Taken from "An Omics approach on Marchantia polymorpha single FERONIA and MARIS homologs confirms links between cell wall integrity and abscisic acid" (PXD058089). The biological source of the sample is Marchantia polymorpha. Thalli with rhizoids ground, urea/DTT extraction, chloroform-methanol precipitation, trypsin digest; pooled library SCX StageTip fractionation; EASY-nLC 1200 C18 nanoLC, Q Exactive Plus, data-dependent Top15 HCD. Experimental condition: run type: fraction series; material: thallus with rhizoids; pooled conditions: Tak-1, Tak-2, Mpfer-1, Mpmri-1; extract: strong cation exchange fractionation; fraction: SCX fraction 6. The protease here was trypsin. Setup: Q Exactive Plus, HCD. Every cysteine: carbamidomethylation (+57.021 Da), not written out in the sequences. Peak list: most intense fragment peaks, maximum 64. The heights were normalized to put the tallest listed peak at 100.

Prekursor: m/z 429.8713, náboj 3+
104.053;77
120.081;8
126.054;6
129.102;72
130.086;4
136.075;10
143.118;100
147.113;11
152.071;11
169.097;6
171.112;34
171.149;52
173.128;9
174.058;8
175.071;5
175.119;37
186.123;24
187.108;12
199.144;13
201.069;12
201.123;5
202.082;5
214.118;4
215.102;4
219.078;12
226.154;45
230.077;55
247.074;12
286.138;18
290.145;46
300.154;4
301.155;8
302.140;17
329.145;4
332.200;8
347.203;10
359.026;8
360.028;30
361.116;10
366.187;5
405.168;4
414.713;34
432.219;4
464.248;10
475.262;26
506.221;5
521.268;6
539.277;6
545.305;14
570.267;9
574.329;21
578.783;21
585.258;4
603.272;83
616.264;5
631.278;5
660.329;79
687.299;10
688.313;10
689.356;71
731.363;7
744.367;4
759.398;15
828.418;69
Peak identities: {"y1+": 175.119, "y2+": 290.145, "y3+": 405.168, "y4+": 506.221, "y5+": 603.272, "y5++": 302.140, "y6+": 731.363, "y6++": 366.187, "y7+": 828.418, "y7++": 414.713, "y8++": 464.248, "y9++": 521.268, "y10++": 578.783, "b2+": 247.074, "b3+": 361.116, "y5-H2O+": 585.258, "y10-NH3++": 570.267, "a2+": 219.078, "internal-DNV": 329.145, "internal-PKPTD": 539.277, "Imm-M": 104.053}
Best match: MDNVPKPTDDR
Confidence in the match: 99%
Runners-up: none
Chemical formula: C52H86N16O20S
Precursor error: -0.3 ppm
Bonds covered: 10 of 10
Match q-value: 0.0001
Measured neutral mass: 1286.592 Da
Residues whose order the peaks leave open: none